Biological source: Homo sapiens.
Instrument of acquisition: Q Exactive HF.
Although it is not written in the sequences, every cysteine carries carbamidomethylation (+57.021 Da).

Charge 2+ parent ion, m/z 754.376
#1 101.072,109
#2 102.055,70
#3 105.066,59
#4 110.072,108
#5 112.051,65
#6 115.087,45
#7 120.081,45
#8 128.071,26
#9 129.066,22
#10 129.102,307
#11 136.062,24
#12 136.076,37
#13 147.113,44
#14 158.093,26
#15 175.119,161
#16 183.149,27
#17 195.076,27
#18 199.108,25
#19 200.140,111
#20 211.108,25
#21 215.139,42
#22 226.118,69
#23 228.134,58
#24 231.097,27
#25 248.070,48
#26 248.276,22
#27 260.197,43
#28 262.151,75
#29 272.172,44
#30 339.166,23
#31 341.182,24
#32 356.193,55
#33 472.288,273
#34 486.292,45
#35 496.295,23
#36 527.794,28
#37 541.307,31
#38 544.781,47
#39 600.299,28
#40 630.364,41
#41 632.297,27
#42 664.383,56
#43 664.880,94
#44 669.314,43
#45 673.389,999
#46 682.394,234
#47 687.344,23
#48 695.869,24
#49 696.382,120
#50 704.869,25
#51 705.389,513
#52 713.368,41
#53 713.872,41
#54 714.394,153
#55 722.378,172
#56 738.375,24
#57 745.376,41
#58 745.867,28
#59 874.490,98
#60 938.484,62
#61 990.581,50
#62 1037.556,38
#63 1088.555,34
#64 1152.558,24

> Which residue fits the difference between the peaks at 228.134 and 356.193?
Spacing 128.059 -> glutamine (Q), residue mass 128.059.

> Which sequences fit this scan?
NLQPLM[Oxidation]RS[Phospho]PISR (near certain)

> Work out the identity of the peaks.
  101.072 immonium Q
  158.093 y1-NH3
  175.119 y1
  200.140 a2
  211.108 b2-NH3
  228.134 b2
  262.151 y2
  339.166 b3-NH3
  356.193 b3
  472.288 y4
  527.794 y9-H3PO4^2
  541.307 y5-H3PO4
  632.297 y10-NH3^2
  705.389 parent-H3PO4^2
  713.368 b6
  722.378 parent-CH4SO^2
  745.376 parent-H2O^2
  745.867 parent-NH3^2
  938.484 b8-H3PO4
  1088.555 y9-CH4SO
  1152.558 y9

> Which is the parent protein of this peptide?
E3 ubiquitin-protein ligase RBBP6 (RBBP6, Q7Z6E9), residues 353 to 364.